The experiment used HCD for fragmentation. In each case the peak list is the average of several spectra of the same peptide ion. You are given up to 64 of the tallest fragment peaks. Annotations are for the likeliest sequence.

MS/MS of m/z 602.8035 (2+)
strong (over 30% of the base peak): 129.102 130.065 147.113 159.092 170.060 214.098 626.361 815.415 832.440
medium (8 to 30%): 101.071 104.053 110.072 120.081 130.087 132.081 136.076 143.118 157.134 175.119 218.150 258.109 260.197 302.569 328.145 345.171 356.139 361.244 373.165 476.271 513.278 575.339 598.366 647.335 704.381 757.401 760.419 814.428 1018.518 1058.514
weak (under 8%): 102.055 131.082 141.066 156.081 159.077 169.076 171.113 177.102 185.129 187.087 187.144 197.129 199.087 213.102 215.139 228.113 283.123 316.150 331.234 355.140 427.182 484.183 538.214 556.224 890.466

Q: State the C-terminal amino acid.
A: The residue is lysine (K).

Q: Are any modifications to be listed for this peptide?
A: No reportable modification.

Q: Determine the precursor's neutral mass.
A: Multiplying (m/z − 1.00728) by 2 gives a neutral mass of 1203.592 Da.

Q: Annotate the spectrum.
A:
147.11  y1 +K
260.20  y2 +L
361.24  y3 +T
476.27  y4 +D
575.34  y5 +V
704.38  y6 +E
832.44  y7 +Q
1018.52  y8 +W
373.17  b2 +WW
129.10  y1-H2O
130.09  y1-NH3
814.43  y7-H2O
815.42  y7-NH3
345.17  a2
187.14  internal-TL-CO
197.13  internal-TL-H2O
215.14  internal-TL
258.11  internal-QE
316.15  internal-VDT
101.07  Imm-Q
102.06  Imm-E
159.09  Imm-W

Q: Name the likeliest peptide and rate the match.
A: WWQEVDTLK, probability 99%

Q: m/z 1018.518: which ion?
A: The annotation at m/z 1018.518 is y8, which stands for the last 8 residues (WQEVDTLK), charge 1+.

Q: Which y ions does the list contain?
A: y1, y2, y3, y4, y5, y6, y7 and y8.

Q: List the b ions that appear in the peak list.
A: b2.